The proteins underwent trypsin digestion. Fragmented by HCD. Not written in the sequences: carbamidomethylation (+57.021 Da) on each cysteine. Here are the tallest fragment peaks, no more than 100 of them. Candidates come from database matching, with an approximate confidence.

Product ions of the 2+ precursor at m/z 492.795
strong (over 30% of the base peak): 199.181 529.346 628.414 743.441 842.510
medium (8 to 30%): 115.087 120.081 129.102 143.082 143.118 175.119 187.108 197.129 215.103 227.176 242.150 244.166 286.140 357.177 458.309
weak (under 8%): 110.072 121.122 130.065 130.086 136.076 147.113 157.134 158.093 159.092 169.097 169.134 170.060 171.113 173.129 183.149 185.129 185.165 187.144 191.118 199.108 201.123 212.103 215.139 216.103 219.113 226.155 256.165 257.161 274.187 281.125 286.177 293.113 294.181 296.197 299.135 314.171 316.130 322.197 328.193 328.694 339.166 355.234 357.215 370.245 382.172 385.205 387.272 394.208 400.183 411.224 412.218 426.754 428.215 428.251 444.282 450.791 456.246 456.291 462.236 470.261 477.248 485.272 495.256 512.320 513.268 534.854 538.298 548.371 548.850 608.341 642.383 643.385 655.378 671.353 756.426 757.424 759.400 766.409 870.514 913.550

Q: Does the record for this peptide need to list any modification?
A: No modification to report.

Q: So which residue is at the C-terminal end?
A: That is arginine (R).

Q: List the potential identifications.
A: AAVDVAALVR
Conf.: 99%

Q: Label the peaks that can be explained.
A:
175.119,y1
274.187,y2
387.272,y3
458.309,y4
529.346,y5
628.414,y6
743.441,y7
842.510,y8
913.550,y9
143.082,b2
242.150,b3
357.177,b4
456.246,b5
158.093,y1-NH3
257.161,y2-NH3
370.245,y3-NH3
512.320,y5-NH3
339.166,b4-H2O
115.087,a2
428.251,a5
143.118,AV-CO internal
157.134,AL-CO internal
171.113,AV internal
185.129,AL internal
187.108,VD-CO internal
215.103,VD internal
256.165,AAL internal
286.140,AVD internal
314.171,VDV internal
355.234,VAAL internal
385.205,AVDV internal

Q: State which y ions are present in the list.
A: y1, y2, y3, y4, y5, y6, y7, y8 and y9.

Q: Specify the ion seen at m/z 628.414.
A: At m/z 628.414: y6, corresponding to the last 6 residues (VAALVR), charge 1+.

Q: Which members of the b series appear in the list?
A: b2, b3, b4 and b5.

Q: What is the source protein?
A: PDZ domain-containing protein MAGIX (MAGIX, Q9H6Y5), residues 44 to 53.